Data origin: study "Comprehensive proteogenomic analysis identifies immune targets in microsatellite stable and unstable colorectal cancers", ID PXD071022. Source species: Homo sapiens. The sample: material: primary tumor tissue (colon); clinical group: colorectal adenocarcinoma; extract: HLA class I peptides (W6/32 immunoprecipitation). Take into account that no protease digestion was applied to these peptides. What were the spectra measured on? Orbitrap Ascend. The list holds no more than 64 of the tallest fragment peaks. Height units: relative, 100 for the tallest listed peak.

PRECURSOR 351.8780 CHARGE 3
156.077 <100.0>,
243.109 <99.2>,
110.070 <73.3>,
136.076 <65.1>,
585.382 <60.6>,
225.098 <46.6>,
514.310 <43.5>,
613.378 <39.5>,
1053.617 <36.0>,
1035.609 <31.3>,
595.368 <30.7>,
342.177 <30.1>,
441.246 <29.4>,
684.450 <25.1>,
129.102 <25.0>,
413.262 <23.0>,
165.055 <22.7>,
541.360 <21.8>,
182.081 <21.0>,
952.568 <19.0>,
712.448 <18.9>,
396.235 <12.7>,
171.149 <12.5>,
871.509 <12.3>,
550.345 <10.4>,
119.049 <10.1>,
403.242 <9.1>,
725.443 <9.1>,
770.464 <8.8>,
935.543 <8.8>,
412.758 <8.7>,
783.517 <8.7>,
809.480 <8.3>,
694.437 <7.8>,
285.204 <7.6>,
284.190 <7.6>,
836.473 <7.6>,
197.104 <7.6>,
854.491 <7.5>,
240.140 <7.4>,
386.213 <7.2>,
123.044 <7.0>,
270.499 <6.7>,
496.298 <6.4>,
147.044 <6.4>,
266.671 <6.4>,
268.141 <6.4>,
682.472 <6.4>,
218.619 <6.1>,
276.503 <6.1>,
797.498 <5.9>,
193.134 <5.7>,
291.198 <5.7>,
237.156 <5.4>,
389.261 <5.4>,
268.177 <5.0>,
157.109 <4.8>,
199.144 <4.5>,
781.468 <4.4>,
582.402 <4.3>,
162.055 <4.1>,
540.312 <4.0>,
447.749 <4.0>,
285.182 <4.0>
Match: TQRKVVVSH
How sure: 99%
Mods: none; Formula: C45H80N16O13; Calculated monoisotopic mass: 1052.6091 Da; Share of listed intensity explained: 64%; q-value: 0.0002; Protein match: Eukaryotic translation initiation factor 3 subunit M (EIF3M, Q7L2H7); Location: 328-336; Species: Homo sapiens; Residues the ladder does not order: none
Peak labels:
ion	m/z
immonium H	110.07
y1	156.08
internal VV-CO	171.15
internal VV	199.14
y2-H2O	225.10
y2	243.11
internal RK	285.20
y3	342.18
b3	386.21
y7++	412.76
internal QRK	413.26
y4	441.25
b4-H2O	496.30
b4	514.31
y5	540.31
a5	585.38
b5-H2O	595.37
b5	613.38
a6	684.45
b6-H2O	694.44
b6	712.45
y8-NH3	935.54
y8	952.57
precursor	1053.62